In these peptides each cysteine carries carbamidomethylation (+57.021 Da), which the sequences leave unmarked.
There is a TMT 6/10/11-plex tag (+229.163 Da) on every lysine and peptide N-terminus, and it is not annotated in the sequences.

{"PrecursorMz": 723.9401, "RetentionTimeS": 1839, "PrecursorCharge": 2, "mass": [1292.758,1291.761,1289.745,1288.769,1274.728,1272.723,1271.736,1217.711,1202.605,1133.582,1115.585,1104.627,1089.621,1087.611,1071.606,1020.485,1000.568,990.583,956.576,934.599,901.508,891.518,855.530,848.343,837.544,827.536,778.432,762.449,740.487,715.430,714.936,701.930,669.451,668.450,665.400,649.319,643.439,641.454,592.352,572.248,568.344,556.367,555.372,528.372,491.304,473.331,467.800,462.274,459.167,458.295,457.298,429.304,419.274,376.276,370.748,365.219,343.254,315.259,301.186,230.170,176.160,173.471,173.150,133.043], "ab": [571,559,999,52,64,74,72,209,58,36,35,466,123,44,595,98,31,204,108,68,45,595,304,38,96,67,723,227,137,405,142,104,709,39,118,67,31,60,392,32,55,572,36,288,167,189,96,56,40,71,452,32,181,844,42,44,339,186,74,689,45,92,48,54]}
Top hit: LNVLWTDK
Certainty: 99%
Lower-ranked matches: none close
Chemical formula: C62[13C]8H113N13[15N]2O17; Mass error: +0.6 ppm; Matched intensity: 62%; Cleavages seen: 7 of 7; Source protein: 30S ribosomal protein 3, chloroplastic (CHLRE_02g083950v5, A8I8A3); Protein positions: 205-212; Species: Chlamydomonas reinhardtii; Order taken from the database: none
Marked peaks: 376.276 -> y1, 491.304 -> y2, 592.352 -> y3, 778.432 -> y4, 891.518 -> y5, 990.583 -> y6, 1104.627 -> y7, 343.254 -> b1, 457.298 -> b2, 556.367 -> b3, 669.451 -> b4, 855.530 -> b5, 956.576 -> b6, 1071.606 -> b7, 1087.611 -> y7-NH3, 315.259 -> a1, 429.304 -> a2, 528.372 -> a3, 641.454 -> a4, 827.536 -> a5, 714.936 -> p-H2O(2+), 715.430 -> p-NH3(2+), 230.170 -> intact tag

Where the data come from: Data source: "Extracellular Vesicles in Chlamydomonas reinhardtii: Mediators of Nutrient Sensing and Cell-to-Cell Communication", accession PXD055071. The sample was taken from Chlamydomonas reinhardtii. Digestion: trypsin. The fragmentation method was HCD, and the measurements were made on Orbitrap Fusion.